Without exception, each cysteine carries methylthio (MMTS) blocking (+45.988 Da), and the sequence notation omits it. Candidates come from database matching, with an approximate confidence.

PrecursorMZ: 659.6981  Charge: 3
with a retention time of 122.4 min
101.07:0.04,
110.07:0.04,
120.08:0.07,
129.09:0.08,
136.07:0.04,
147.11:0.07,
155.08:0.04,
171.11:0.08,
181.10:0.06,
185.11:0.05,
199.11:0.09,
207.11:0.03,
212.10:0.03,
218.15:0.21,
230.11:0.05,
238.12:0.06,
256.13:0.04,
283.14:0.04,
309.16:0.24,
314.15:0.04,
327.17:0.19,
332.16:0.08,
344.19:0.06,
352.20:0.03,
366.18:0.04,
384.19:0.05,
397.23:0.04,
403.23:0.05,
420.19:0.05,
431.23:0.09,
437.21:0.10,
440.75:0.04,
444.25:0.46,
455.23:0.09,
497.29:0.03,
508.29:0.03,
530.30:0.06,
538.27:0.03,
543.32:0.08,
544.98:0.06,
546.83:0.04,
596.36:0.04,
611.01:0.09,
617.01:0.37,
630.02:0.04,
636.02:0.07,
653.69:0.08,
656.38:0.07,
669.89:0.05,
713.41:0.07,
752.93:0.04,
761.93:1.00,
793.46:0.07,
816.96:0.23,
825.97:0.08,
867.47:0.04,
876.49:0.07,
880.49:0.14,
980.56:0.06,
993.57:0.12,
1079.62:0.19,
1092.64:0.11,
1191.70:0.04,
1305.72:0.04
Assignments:
147.11	y1 +K
218.15	y2 +A
444.25	y4 +PE
543.32	y5 +V
793.46	y7 +HL
397.23	y7(2+)
880.49	y8 +S
440.75	y8(2+)
993.57	y9 +L
497.29	y9(2+)
1092.64	y10 +V
546.83	y10(2+)
596.36	y11(2+) +V
669.89	y12(2+) +F
713.41	y13(2+) +S
761.93	y14(2+) +P
825.97	y15(2+) +Q
876.49	y16(2+) +T
617.01	y17(3+) +P
636.02	y18(3+) +G
327.17	b4
455.23	b5 +Q
752.93	y14-18(2+)
816.96	y15-18(2+)
309.16	b4-18
437.21	b5-18
101.07	a2
653.69	p-18(3+)
238.12	internal GPT-18
256.13	internal GPT
314.15	internal PSF-18
332.16	internal PSF
384.19	internal GPTQ
431.23	internal PSFV
530.30	internal PSFVV
110.07	immonium H
120.08	immonium F
Best candidate: AGPTQPSFVVLSHLVPEAK, 0.99
Mods: none; Calculated mass: 1976.0731 Da; Error: -0.3 ppm; Explained intensity: 76%; Cleavages seen: 16 of 18; Protein: CYTOSOL_AP domain-containing protein (HPBE_LOCUS12175, A0A183FV74); Residues: 21-39

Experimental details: The sample was taken from Heligmosomoides polygyrus bakeri. The sample: material: excretory-secretory products; time: L4 stage (6 days post infection). Protein cleavage by trypsin. The data come from LTQ Orbitrap Elite.